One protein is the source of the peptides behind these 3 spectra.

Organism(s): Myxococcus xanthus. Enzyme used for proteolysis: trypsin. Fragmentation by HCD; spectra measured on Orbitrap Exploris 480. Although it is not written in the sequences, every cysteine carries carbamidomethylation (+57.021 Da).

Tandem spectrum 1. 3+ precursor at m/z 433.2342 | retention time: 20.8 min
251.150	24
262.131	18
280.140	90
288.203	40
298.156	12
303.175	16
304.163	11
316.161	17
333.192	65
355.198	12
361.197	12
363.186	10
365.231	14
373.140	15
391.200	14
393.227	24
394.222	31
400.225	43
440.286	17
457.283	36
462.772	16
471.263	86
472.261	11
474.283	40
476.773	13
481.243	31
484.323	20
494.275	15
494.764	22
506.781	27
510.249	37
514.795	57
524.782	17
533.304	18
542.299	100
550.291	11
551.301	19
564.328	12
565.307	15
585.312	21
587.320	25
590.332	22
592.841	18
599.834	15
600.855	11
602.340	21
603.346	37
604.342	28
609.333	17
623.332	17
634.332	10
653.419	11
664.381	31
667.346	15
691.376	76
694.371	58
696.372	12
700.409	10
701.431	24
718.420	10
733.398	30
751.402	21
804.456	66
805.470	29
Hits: {"DVAAHITGTVWK": "very high"}
Labelled peaks:
251.150	24	none
262.131	18	none
280.140	90	int(AAH)
288.203	40	none
298.156	12	none
303.175	16	none
304.163	11	b6^2
316.161	17	y2-NH3
333.192	65	y2
355.198	12	none
361.197	12	none
363.186	10	none
365.231	14	none
373.140	15	none
391.200	14	none
393.227	24	int(AAHI)
394.222	31	y7-NH3^2
400.225	43	none
440.286	17	none
457.283	36	none
462.772	16	none
471.263	86	y8^2
472.261	11	none
474.283	40	none
476.773	13	none
481.243	31	none
484.323	20	none
494.275	15	none
494.764	22	none
506.781	27	y9^2
510.249	37	none
514.795	57	none
524.782	17	none
533.304	18	y4
542.299	100	y10^2
550.291	11	none
551.301	19	none
564.328	12	none
565.307	15	none
585.312	21	none
587.320	25	none
590.332	22	y5
592.841	18	none
599.834	15	none
600.855	11	none
602.340	21	none
603.346	37	none
604.342	28	none
609.333	17	none
623.332	17	none
634.332	10	none
653.419	11	none
664.381	31	none
667.346	15	none
691.376	76	y6
694.371	58	none
696.372	12	none
700.409	10	none
701.431	24	none
718.420	10	none
733.398	30	none
751.402	21	none
804.456	66	y7
805.470	29	none

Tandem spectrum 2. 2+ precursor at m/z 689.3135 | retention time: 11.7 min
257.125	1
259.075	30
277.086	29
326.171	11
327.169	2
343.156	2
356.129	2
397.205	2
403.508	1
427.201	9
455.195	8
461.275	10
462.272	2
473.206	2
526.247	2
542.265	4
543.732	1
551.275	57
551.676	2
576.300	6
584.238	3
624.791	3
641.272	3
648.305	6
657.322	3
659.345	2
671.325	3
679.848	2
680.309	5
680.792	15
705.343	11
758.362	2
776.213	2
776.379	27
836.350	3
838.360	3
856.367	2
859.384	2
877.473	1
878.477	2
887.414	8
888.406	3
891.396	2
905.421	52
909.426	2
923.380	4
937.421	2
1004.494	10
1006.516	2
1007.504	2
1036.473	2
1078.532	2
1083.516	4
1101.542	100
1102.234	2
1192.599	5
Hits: {"EM(ox)PVEAEDGGTVK": "very high"}
Labelled peaks:
257.125	1	none
259.075	30	b2-H2O
277.086	29	b2
326.171	11	int(PVE)
327.169	2	none
343.156	2	none
356.129	2	b3-H2O
397.205	2	int(PVEA)
403.508	1	none
427.201	9	none
455.195	8	b4-H2O
461.275	10	y5
462.272	2	none
473.206	2	b4
526.247	2	int(PVEAE)
542.265	4	y11-H2O^2
543.732	1	none
551.275	57	y11^2
551.676	2	none
576.300	6	y6
584.238	3	b5-H2O
624.791	3	y12^2
641.272	3	none
648.305	6	none
657.322	3	none
659.345	2	none
671.325	3	none
679.848	2	none
680.309	5	parent-H2O^2
680.792	15	none
705.343	11	y7
758.362	2	y8-H2O
776.213	2	none
776.379	27	y8
836.350	3	none
838.360	3	none
856.367	2	none
859.384	2	none
877.473	1	none
878.477	2	none
887.414	8	y9-H2O
888.406	3	none
891.396	2	none
905.421	52	y9
909.426	2	none
923.380	4	none
937.421	2	none
1004.494	10	y10
1006.516	2	none
1007.504	2	none
1036.473	2	none
1078.532	2	none
1083.516	4	none
1101.542	100	y11
1102.234	2	none
1192.599	5	none

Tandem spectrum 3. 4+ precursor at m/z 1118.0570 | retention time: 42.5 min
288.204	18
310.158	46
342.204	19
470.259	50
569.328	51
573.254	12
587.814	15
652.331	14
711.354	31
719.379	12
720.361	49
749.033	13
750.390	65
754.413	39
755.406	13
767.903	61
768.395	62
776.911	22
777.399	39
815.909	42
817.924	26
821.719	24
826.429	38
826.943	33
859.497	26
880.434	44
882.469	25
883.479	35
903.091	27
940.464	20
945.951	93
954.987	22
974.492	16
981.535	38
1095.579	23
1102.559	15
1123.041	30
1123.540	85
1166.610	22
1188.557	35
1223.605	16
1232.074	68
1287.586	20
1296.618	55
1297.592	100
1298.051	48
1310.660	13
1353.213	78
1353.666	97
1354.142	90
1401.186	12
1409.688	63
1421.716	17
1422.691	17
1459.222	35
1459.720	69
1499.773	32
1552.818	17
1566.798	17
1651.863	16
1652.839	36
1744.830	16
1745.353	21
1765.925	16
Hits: {"IEVQVGQQVNAGDTLVILESMK(bio)MEMPVEAEDGGTVKEIR": "high"}
Labelled peaks:
288.204	18	y2
310.158	46	none
342.204	19	b3
470.259	50	b4
569.328	51	b5
573.254	12	int(SMK(bio))
587.814	15	y11^2
652.331	14	y12^2
711.354	31	none
719.379	12	none
720.361	49	none
749.033	13	y18^3
750.390	65	y14^2
754.413	39	b7
755.406	13	none
767.903	61	none
768.395	62	none
776.911	22	none
777.399	39	none
815.909	42	y15^2
817.924	26	none
821.719	24	y20^3
826.429	38	none
826.943	33	none
859.497	26	y8
880.434	44	y16^2
882.469	25	b8
883.479	35	none
903.091	27	none
940.464	20	none
945.951	93	y17^2
954.987	22	none
974.492	16	none
981.535	38	b9
1095.579	23	b10
1102.559	15	none
1123.041	30	y18^2
1123.540	85	none
1166.610	22	b11
1188.557	35	y19^2
1223.605	16	none
1232.074	68	y20^2
1287.586	20	y21-H2O^2
1296.618	55	y21^2
1297.592	100	none
1298.051	48	none
1310.660	13	none
1353.213	78	none
1353.666	97	none
1354.142	90	none
1401.186	12	y23-NH3^2
1409.688	63	y23^2
1421.716	17	b14-H2O
1422.691	17	b14-NH3
1459.222	35	y24^2
1459.720	69	y24^2+i
1499.773	32	y14
1552.818	17	b15
1566.798	17	none
1651.863	16	b16
1652.839	36	none
1744.830	16	y30^2
1745.353	21	none
1765.925	16	none

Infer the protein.
Acetyl-CoA carboxylase biotin carboxyl carrier protein subunit (BHS09_27985, Q1A7N3).

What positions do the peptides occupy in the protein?
DVAAHITGTVWK (3-14), IEVQVGQQVNAGDTLVILESMKMEMPVEAEDGGTVKEIR (15-53), EMPVEAEDGGTVK (38-50).

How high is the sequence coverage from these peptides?
51 of 70 residues; coverage 73%.